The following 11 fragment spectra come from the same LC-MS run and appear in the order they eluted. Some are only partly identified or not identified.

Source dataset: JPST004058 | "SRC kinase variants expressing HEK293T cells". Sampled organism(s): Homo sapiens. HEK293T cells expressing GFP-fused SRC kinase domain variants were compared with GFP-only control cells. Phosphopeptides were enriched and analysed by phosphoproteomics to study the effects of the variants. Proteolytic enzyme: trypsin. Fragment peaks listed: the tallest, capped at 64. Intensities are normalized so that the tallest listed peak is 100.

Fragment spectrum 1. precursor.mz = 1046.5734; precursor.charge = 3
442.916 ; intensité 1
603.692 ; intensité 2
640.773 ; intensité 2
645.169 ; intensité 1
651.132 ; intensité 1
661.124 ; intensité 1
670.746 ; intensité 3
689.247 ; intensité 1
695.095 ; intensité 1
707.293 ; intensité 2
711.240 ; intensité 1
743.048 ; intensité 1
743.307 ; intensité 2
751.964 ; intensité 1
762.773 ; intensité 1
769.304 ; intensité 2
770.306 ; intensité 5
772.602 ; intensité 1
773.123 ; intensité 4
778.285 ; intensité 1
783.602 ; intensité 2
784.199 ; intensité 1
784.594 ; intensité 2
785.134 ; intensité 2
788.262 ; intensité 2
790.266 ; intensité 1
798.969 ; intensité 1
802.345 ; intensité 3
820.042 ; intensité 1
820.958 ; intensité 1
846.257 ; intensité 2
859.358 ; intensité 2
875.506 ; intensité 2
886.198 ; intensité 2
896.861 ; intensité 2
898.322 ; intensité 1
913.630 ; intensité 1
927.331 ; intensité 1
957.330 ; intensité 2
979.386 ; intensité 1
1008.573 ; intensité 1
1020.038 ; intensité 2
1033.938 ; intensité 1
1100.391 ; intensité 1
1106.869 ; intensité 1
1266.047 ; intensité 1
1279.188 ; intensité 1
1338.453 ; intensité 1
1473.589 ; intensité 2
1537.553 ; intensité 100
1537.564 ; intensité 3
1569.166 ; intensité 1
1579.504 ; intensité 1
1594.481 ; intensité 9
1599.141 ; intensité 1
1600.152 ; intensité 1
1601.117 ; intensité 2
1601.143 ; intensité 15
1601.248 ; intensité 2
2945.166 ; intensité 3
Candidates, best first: no peptide assigned

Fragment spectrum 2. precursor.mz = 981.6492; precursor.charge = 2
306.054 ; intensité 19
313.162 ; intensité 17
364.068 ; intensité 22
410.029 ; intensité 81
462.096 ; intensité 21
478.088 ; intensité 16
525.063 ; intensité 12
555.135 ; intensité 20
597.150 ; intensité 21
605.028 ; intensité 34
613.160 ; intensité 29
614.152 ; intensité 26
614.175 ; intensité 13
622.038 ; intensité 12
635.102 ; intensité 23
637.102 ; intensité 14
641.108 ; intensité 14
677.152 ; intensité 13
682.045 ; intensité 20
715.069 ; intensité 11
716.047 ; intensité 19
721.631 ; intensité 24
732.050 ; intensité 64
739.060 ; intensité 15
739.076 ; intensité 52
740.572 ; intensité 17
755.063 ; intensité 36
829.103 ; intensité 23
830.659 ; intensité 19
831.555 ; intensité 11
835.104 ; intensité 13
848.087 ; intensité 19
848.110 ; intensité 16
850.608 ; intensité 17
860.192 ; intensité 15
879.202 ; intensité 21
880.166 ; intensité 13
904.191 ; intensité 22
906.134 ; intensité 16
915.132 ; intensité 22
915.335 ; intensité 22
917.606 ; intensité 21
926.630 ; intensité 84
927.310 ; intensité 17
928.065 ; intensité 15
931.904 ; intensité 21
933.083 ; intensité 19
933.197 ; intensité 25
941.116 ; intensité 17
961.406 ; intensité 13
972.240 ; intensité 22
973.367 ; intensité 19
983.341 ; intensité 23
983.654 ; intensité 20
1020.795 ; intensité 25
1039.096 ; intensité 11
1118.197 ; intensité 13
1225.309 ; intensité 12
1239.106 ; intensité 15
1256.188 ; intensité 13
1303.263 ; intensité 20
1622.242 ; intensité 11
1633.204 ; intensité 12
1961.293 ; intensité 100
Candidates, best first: unidentified

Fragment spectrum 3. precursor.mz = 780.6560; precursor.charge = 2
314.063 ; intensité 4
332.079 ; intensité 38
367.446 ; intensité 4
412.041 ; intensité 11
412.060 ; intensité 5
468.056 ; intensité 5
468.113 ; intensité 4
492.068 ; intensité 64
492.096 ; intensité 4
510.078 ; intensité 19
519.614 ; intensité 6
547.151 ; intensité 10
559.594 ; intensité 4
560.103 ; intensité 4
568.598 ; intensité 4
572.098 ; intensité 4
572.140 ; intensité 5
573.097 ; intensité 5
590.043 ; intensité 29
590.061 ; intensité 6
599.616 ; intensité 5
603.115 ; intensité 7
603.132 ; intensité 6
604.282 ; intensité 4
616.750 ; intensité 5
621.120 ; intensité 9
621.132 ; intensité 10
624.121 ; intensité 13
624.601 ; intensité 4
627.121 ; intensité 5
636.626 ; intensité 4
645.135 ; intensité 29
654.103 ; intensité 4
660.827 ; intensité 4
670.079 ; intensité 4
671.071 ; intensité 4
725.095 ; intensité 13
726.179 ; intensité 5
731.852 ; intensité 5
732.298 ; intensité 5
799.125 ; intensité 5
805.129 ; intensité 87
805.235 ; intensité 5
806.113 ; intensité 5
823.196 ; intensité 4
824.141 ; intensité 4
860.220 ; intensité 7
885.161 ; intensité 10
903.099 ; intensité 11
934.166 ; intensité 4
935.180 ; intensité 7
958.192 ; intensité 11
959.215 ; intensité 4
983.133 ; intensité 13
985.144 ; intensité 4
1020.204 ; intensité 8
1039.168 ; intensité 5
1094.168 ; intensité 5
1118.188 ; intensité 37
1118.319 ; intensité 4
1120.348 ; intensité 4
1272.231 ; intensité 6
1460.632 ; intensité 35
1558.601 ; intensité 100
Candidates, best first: none found

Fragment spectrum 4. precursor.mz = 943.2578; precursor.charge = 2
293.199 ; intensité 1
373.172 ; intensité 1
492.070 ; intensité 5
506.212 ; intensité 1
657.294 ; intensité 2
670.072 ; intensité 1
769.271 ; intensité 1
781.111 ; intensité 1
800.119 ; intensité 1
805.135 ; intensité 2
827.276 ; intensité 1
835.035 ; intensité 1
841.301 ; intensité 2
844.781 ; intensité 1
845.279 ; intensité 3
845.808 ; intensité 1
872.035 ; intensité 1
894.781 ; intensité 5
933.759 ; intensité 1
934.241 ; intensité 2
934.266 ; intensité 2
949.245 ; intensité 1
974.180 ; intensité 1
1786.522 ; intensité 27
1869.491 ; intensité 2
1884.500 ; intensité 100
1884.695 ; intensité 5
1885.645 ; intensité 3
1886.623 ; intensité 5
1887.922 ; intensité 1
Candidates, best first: unidentified

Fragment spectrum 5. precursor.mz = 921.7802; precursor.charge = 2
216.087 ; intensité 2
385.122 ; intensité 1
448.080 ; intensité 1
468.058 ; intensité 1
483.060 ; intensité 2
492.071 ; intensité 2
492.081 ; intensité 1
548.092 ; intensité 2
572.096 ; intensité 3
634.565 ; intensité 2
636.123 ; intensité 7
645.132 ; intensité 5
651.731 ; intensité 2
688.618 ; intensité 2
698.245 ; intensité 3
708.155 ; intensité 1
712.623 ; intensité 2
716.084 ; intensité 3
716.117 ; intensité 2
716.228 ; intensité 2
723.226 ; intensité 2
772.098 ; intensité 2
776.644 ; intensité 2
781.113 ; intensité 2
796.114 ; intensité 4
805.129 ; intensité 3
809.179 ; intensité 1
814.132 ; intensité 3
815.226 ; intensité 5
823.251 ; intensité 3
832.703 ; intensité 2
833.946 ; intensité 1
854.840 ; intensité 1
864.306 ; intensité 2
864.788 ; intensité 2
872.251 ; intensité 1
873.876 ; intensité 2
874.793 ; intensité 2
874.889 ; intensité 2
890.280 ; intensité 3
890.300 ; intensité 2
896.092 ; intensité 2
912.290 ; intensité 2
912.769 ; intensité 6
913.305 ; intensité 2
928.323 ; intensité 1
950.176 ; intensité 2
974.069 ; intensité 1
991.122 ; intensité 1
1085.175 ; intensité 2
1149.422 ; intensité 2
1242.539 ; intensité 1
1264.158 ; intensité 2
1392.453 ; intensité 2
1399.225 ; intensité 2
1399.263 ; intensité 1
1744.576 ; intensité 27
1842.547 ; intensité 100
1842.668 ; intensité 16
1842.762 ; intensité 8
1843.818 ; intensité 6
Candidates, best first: unassigned

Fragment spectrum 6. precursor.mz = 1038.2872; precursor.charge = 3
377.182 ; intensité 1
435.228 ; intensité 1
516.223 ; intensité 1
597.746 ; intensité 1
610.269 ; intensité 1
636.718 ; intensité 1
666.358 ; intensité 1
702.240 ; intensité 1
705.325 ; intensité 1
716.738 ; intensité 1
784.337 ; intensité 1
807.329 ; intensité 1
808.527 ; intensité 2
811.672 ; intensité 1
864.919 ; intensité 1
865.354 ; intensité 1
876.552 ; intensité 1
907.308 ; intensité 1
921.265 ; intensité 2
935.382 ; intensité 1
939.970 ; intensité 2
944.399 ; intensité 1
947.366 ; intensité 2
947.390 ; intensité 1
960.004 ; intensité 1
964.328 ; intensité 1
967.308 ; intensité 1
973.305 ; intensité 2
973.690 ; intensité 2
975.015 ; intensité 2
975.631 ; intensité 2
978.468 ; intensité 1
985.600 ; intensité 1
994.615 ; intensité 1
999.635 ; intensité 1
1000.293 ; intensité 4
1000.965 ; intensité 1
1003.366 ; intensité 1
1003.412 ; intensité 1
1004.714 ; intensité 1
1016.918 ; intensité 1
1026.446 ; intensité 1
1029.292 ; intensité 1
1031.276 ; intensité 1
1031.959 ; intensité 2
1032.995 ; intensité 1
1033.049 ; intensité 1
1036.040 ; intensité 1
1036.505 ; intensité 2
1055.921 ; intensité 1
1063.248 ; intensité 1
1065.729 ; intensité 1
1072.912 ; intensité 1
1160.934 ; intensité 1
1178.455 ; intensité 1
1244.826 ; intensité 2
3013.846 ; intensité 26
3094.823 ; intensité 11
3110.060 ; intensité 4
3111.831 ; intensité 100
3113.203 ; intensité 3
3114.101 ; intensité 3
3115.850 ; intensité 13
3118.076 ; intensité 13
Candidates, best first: none found

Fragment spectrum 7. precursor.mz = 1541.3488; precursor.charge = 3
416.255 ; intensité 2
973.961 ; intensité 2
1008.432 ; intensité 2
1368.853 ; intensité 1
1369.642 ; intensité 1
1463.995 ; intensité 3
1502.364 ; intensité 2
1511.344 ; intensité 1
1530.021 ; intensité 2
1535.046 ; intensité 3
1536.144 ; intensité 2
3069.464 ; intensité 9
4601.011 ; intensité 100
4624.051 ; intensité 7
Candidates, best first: unknown

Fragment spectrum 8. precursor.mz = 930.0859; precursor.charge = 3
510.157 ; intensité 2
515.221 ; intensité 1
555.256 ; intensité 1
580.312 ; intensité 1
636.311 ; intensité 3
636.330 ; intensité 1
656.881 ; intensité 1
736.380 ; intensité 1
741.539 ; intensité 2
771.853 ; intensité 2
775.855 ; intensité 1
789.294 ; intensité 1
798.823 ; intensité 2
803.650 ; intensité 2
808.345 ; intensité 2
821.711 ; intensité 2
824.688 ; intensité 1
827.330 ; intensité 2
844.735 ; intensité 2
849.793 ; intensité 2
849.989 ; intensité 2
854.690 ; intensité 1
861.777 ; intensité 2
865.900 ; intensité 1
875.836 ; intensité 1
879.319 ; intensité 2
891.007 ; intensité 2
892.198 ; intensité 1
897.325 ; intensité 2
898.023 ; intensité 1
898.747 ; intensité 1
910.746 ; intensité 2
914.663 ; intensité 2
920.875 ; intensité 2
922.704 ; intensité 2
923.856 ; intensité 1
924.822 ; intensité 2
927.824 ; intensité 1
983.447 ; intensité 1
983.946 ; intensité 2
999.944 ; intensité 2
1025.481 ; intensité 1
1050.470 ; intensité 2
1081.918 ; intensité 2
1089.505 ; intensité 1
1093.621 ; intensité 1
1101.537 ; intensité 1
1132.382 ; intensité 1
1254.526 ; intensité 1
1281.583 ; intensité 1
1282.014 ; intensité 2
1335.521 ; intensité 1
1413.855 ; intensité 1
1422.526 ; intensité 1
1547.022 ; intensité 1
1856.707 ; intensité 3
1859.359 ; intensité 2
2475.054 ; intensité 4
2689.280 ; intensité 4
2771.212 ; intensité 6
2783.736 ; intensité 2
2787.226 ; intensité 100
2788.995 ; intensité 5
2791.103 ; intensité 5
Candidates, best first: unknown

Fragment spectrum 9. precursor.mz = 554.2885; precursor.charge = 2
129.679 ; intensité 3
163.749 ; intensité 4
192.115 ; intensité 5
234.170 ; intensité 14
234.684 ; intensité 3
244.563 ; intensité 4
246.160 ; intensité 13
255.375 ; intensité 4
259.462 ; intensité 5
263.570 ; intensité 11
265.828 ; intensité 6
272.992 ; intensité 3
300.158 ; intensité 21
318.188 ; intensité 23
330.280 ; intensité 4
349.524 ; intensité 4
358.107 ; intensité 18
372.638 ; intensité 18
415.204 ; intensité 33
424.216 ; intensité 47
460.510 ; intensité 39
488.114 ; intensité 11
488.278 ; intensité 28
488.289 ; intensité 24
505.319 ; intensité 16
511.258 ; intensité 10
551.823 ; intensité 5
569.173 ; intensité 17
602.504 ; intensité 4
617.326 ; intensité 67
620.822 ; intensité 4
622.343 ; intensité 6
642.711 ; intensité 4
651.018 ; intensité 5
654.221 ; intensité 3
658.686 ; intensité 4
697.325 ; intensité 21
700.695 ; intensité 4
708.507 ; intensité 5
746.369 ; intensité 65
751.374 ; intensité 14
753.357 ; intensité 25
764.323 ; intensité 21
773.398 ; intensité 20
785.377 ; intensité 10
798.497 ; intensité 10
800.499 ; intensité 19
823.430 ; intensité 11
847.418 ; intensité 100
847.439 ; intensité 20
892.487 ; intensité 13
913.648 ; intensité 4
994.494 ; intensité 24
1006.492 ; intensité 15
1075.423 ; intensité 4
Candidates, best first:
#1 LFTEEELAR | 0.95
Fragment assignments:
847.418,y7
617.326,y5
746.369,y6
424.216,y7²⁺
415.204,y7-H2O²⁺
488.278,y4
994.494,y8
300.158,y5-H2O²⁺
246.160,y2

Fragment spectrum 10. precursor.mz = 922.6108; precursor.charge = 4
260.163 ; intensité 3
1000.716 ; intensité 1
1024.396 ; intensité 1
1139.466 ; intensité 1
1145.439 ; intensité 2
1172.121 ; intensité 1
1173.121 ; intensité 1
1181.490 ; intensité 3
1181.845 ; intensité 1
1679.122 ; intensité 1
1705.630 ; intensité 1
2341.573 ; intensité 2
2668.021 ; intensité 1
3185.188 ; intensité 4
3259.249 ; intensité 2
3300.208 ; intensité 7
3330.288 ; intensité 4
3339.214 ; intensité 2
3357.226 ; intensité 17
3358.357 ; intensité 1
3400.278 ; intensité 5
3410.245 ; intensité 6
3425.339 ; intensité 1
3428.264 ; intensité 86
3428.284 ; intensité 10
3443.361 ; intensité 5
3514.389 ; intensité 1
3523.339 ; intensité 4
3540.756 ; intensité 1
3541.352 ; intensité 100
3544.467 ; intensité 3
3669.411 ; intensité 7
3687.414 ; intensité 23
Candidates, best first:
#1 T(+79.97)RDDGDEEGLLTHS(+79.97)EEELEHSQDTDADDGALQ | 0.10
#2 T(+79.97)RDDGDEEGLLTHSEEELEHS(+79.97)QDTDADDGALQ | 0.10
#3 TRDDGDEEGLLTHS(+79.97)EEELEHS(+79.97)QDTDADDGALQ | 0.10
#4 TRDDGDEEGLLT(+79.97)HS(+79.97)EEELEHSQDTDADDGALQ | 0.05
Positional isomers that this scan does not fully resolve.
Fragment assignments for the first candidate:
3541.352,b31
3428.264,b30
3687.414,prec
3357.226,b29
3300.208,b28
3410.245,b30-H2O
3443.361,b31-H3PO4
3400.278,a30
3185.188,b27
3330.288,b30-H3PO4
3523.339,b31-H2O
260.163,y2
3259.249,b29-H3PO4
3339.214,b29-H2O
1679.122,b29²⁺
1705.630,b30-H2O²⁺
2668.021,b22

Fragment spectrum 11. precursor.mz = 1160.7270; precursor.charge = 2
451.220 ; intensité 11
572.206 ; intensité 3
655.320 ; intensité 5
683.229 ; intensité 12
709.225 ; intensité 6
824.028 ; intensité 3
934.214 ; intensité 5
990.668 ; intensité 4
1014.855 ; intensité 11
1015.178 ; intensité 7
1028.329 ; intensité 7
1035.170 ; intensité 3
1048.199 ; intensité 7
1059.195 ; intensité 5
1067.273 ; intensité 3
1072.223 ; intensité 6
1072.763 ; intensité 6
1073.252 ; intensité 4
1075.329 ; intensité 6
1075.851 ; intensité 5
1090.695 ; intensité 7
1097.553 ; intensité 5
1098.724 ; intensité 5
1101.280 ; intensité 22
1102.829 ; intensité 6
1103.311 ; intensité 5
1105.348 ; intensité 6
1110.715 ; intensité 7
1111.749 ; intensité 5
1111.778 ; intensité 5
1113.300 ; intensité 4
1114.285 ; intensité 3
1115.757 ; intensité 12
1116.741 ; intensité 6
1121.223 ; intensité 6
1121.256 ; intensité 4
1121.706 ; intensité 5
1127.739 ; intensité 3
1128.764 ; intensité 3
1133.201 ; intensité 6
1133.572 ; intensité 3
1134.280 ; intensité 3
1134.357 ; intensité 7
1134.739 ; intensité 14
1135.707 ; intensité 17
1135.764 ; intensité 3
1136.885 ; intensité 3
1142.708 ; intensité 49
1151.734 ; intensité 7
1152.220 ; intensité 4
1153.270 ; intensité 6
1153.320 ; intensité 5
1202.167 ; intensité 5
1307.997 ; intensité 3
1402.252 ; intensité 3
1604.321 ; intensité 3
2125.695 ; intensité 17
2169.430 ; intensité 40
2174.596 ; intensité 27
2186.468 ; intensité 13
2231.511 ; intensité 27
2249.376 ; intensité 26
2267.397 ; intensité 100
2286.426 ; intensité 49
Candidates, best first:
#1 ALGVGLATRKLGNLAKPTVIISK | 0.55
Fragment assignments:
2249.376,y22
1151.734,prec-H2O²⁺
1152.220,prec-NH3²⁺
1035.170,b21-H2O²⁺